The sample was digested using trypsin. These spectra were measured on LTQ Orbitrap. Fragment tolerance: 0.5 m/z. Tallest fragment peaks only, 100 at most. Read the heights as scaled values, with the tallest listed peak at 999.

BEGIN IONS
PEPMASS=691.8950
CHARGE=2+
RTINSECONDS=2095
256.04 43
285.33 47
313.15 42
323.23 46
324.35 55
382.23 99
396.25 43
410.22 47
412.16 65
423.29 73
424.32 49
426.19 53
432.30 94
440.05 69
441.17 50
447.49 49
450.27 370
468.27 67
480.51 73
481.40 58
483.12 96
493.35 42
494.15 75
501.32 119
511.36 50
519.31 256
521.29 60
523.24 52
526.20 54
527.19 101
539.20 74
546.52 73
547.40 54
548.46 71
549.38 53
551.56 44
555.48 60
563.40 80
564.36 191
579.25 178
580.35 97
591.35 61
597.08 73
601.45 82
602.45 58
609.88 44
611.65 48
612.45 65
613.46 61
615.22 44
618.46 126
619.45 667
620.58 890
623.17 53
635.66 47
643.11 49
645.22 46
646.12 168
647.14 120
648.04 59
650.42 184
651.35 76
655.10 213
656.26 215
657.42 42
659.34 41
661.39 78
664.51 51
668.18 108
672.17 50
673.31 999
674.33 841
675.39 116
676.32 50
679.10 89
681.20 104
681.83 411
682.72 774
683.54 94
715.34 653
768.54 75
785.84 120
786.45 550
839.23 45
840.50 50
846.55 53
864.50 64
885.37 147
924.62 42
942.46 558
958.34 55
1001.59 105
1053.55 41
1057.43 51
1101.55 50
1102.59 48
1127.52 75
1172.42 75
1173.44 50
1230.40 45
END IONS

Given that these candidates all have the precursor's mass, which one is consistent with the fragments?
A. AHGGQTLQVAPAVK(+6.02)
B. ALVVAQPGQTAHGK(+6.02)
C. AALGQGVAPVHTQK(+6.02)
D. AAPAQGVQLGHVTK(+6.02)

C, that is, AALGQGVAPVHTQK(+6.02). Ion matches (b and y): 3 for A, 7 for B, 22 for C and 4 for D.

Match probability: 99%
Ions assigned: 256.04 (b3), 313.15 (b4), 382.23 (y3), 423.29 (b5-18), 501.32 (y4-18 or b11^2), 519.31 (y4), 564.36 (y11^2), 579.25 (b7-18), 618.46 (y5), 620.58 (y12^2), 650.42 (b8-18), 656.26 (y13^2), 668.18 (b8), 682.72 (prec-18^2), 715.34 (y6), 786.45 (y7), 846.55 (b10-18), 864.50 (b10), 885.37 (y8), 942.46 (y9), 1001.59 (b11), 1053.55 (y10-17), 1127.52 (y11)